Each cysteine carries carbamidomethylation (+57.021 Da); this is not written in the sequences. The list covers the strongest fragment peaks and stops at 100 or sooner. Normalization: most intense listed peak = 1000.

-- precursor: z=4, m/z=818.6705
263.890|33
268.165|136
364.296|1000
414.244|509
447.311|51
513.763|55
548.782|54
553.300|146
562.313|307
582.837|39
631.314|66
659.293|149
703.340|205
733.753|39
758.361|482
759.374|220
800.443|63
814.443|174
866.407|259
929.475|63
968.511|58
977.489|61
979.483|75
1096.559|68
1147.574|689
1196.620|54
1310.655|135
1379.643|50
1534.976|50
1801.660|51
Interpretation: NHPFYVPLGAVDPGLLGYNVPALYSSDPAAR as its M+1 isotope
How sure: 80%
Other candidates: NHPFYVPLGAVDPGLLGYN[+0.9840]VPALYSSDPAAR 10%
Organism: Homo sapiens | Measured neutral mass: 3270.653 Da (M+1 peak)
Interpreted peaks under the best match: y11 = 1147.574; y4 = 414.244; b6 = 758.361; y8 = 866.407; y7 = 703.340; b5 = 659.293; internal PLGAVD = 553.300; internal PLG = 268.165; b12 = 1310.655; y9 = 979.483; b10 = 1096.559; b10^2 = 548.782

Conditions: Sample organism: Homo sapiens. The digestion used trypsin. Ion dissociation was performed by HCD.